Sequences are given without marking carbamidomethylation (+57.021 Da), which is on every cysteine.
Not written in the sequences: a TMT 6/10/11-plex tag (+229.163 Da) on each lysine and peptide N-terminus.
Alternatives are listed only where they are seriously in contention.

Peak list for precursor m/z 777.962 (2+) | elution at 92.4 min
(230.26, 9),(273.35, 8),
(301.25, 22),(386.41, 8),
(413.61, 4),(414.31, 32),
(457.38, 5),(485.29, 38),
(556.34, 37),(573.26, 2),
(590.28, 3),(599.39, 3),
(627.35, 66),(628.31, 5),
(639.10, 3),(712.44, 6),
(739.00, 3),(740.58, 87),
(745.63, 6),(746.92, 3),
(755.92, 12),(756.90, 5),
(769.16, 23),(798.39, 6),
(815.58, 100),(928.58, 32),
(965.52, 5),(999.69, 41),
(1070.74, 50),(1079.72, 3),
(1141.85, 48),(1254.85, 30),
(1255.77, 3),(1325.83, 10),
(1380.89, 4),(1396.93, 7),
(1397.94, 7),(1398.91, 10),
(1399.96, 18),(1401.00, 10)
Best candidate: ALAAALPQNSTLR
Certainty: almost certain, 99%
Alternatives: none close
Elemental formula: C65[13C]4H120N19[15N]O20
Share of listed intensity explained: 86%
Bond coverage: 9 of 12
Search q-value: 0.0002
Order taken from the database: P7-Q8, S10-L12
Identified fragments:
- 273.35: a1
- 301.25: b1
- 386.41: a2
- 414.31: b2
- 457.38: a3
- 485.29: b3
- 556.34: b4
- 573.26: y5-NH3
- 590.28: y5
- 599.39: a5
- 627.35: b5
- 628.31: b5 isotope
- 712.44: a6
- 740.58: b6
- 769.16: prec-H2O^2+
- 798.39: y7-NH3
- 815.58: y7
- 928.58: y8
- 965.52: b8
- 999.69: y9
- 1070.74: y10
- 1079.72: b9
- 1141.85: y11
- 1254.85: y12
- 1255.77: y12 isotope
- 1380.89: b12

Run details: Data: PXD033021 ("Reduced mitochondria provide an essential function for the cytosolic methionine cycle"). The origin of the sample is Paratrimastix pyriformis. The sample was digested using trypsin. Spectra were recorded on Orbitrap Fusion using CID fragmentation. Fragment masses are of low resolution, good to about 0.5 m/z.